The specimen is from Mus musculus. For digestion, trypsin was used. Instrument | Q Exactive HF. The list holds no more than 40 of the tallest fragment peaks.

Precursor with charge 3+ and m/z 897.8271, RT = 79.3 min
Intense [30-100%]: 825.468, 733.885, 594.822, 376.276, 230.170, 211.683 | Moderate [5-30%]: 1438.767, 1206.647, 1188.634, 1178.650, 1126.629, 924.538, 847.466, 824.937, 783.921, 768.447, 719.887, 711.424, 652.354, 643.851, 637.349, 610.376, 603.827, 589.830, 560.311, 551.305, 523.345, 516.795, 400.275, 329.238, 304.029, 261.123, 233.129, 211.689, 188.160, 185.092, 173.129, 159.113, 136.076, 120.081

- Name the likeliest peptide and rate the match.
  [+229.1629]-FRPSFPASSPYVTTVGGTSFK[+229.1629]
Chance of being right: 0.99

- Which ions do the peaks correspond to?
  120.081 -> Imm-F | 136.076 -> Imm-Y | 185.092 -> internal PS | 230.170 -> cleaved tag | 233.129 -> internal PY-CO | 261.123 -> internal PY | 376.276 -> y1 | 516.795 -> b7++ | 523.345 -> y2 | 551.305 -> b8-H2O++ | 560.311 -> b8++ | 594.822 -> b9-H2O++ | 603.827 -> b9++ | 610.376 -> y3 | 652.354 -> b10++ | 711.424 -> y4 | 733.885 -> b11++ | 768.447 -> y5 | 824.937 -> b13-H2O++ | 825.468 -> y6 | 847.466 -> b5-NH3 | 924.538 -> y7 | 1126.629 -> y9 | 1178.650 -> a9 | 1188.634 -> b9-H2O | 1206.647 -> b9